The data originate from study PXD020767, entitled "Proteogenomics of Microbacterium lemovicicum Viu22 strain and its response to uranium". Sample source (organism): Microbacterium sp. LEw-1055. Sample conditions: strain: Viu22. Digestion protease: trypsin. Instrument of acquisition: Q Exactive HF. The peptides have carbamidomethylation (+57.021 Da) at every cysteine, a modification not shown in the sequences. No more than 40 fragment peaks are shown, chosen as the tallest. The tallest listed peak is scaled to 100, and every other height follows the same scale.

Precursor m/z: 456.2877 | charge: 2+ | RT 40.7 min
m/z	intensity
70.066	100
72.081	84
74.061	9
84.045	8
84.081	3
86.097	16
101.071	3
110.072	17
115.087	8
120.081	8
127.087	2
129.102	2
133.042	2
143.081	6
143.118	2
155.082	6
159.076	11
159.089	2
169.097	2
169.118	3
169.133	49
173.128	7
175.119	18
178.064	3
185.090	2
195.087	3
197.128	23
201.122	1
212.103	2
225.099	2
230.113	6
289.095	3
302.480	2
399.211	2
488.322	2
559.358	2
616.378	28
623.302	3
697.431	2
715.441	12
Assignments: imm(P) at 70.07, imm(V) at 72.08, imm(T) at 74.06, imm(L/I) at 86.10, a2 at 169.13, y1 at 175.12, b2 at 197.13, int(GAT-H2O) at 212.10, int(GAT) at 230.11, y4 at 488.32, y5 at 559.36, y6 at 616.38, y7-H2O at 697.43, y7 at 715.44
Candidates, best first:
  VPVGATLVR (0.99)
PTMs: none | Mass error: +0.9 ppm | Intensity explained: 76% | Bonds covered: 5 of 8 | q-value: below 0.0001 | Residues the ladder does not order: V1-P2, T6-V8